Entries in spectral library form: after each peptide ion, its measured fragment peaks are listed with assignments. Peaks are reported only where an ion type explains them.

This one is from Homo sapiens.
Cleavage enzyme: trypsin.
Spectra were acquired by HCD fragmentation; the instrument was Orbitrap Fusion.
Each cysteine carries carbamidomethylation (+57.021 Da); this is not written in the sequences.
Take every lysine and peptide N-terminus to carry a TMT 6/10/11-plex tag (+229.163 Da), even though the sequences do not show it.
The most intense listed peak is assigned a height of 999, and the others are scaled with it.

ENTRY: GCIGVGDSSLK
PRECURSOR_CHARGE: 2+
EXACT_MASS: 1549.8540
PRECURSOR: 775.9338
M/Z	Height	assignment
133.042	36	Imm-C(cam)
230.170	999	whole tag
259.195	38	a1
287.191	112	b1
376.275	391	y1
419.227	157	a2
447.221	365	b2
489.360	68	y2
532.310	163	a3
560.300	135	b3
576.388	79	y3
617.326	279	b4
663.421	409	y4
688.403	127	a5
716.392	138	b5
766.930	96	parent-H2O^2+
773.414	70	b6
778.450	41	y5
835.471	230	y6
888.445	386	b7
934.538	70	y7
975.473	74	b8
991.556	219	y8
1034.506	71	a9
1044.495	39	b9-H2O
1062.513	125	b9
1104.637	69	y9
1175.587	97	b10
1264.661	41	y10
Est. probability: 99%